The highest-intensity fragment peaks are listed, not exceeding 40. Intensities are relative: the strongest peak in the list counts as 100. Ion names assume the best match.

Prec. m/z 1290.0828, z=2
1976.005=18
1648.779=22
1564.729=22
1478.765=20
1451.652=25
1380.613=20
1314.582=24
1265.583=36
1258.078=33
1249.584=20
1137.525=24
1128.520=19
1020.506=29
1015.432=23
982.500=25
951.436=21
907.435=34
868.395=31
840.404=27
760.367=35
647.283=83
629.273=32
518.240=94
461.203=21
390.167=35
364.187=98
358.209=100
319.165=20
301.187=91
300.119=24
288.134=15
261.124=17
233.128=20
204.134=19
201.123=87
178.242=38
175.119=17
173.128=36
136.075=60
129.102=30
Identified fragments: 129.102 = y1-H2O, 204.134 = y2, 288.134 = b2, 301.187 = y3, 358.209 = y4, 518.240 = y5, 629.273 = y6-H2O, 647.283 = y6, 760.367 = y7, 840.404 = a7, 868.395 = b7, 907.435 = y8, 951.436 = b8-CH4SO, 1015.432 = b8, 1128.520 = b9, 1137.525 = y10, 1258.078 = p-CH4SO^2, 1265.583 = y12, 1314.582 = b11, 1380.613 = y13, 1451.652 = y14, 1564.729 = y15
Ranked matches:
#1 WTESVQHM(ox)IADGATEFIEC(cam)GPGK - 99%
Theoretical neutral mass: 2578.1468 Da
Error: +1.6 ppm
Matched intensity: 58%
Bonds covered: 14 of 22
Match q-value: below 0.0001
Protein match: Malonyl CoA-acyl carrier protein transacylase (fabD, A0A0H5B1Y7)
Location: 254-276
Protein's organism: Prevotella intermedia
Measured neutral mass: 2578.151 Da
Order not fixed by the main ion series: W1-T2, E3-H7, G12-A13, T14-E15, G22-K23

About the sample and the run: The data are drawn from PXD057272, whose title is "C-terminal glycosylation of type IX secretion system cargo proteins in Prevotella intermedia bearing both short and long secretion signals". The sample derives from Prevotella intermedia ATCC 25611 = DSM 20706. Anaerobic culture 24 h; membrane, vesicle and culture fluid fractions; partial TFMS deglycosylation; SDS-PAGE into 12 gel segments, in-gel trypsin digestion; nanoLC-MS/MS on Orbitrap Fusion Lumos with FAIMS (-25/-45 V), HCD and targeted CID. The sample: strain: ATCC 25611; medium: brain-heart infusion and tryptic soy broth with hemin, vitamin K and cysteine; time: 24 h growth. Protease for the digest: trypsin. Data were collected on Orbitrap Fusion Lumos.